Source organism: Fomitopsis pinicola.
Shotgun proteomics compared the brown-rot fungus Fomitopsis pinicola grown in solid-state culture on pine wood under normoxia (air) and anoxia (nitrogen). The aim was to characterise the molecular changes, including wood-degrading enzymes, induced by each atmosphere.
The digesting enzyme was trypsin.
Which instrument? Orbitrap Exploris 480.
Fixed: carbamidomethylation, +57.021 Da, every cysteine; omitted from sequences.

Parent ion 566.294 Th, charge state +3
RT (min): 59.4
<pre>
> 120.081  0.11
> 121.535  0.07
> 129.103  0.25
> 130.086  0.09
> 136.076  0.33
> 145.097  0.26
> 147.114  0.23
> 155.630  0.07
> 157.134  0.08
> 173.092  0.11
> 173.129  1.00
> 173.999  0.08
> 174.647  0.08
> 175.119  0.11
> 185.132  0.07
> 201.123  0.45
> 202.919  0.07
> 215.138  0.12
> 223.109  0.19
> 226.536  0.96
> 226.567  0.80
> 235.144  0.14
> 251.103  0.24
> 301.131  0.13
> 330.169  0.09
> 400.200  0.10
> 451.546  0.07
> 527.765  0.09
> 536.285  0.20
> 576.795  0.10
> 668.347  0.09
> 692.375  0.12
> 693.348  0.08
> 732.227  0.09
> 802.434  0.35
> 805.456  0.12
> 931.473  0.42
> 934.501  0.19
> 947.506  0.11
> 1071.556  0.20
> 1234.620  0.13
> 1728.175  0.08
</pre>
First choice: ISYVYHELFNNGIK
How sure: 0.99
PTMs: none
Formula: C80H117N19O22
Theoretical neutral mass: 1695.8621 Da
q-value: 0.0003
Measured neutral mass: 1695.860 Da
Assignments:
a2: 173.129
b2: 201.123
imm Y: 136.076
y1-H2O: 129.103
y1: 147.114
y9(2+): 536.285
y9: 1071.556
y8: 934.501
y10: 1234.620
y6: 692.375
y7: 805.456
imm F: 120.081
int(VYH): 400.200
b9(2+): 576.795
y1-NH3: 130.086
y9-NH3(2+): 527.765